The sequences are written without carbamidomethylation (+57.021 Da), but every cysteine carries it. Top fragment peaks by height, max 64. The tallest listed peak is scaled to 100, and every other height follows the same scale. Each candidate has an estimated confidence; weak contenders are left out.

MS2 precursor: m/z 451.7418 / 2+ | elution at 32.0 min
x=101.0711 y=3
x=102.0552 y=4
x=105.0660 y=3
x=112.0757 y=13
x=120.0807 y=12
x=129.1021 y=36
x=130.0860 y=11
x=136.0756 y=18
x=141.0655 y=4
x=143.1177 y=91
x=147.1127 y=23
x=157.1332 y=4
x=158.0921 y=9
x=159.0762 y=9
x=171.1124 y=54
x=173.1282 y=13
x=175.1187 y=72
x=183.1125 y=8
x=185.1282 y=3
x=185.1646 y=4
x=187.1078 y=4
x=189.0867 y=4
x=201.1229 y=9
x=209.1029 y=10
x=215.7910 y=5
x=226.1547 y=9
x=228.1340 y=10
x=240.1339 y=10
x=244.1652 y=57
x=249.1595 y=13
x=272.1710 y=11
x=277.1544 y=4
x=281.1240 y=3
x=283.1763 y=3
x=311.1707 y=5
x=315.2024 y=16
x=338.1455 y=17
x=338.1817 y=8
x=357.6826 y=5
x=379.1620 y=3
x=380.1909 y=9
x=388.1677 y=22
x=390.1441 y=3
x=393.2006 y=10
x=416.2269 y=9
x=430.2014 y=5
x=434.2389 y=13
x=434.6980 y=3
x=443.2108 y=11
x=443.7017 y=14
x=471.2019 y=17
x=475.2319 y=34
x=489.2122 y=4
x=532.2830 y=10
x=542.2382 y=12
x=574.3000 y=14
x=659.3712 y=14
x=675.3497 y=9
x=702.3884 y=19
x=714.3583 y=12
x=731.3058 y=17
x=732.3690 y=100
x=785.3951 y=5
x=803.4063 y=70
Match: VAGTVCAPK
Certainty: very high
Other possibilities: none
PTMs: only the fixed ones; Calculated mass: 901.4691 Da; Error: -0.1 ppm; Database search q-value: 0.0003; Order not fixed by the main ion series: none
Annotation: 732.3690 y7 | 143.1177 a2 | 803.4063 y8 | 244.1652 y2 | 171.1124 b2 | 129.1021 y1-H2O | 475.2319 y4 | 147.1127 y1 | 315.2024 y3 | 574.3000 y5 | 173.1282 internal TV-CO | 714.3583 y7-H2O | 130.0860 y1-NH3 | 393.2006 y8-H2O^2+ | 228.1340 b3 | 201.1229 internal TV | 675.3497 y6 | 226.1547 y2-H2O | 159.0762 internal GT | 183.1125 internal TV-H2O | 338.1817 y6^2+ | 357.6826 y7-H2O^2+ | 785.3951 y8-H2O | 311.1707 b4-H2O | 141.0655 internal GT-H2O

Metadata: The proteins were cleaved with trypsin. Spectra from Q Exactive HF.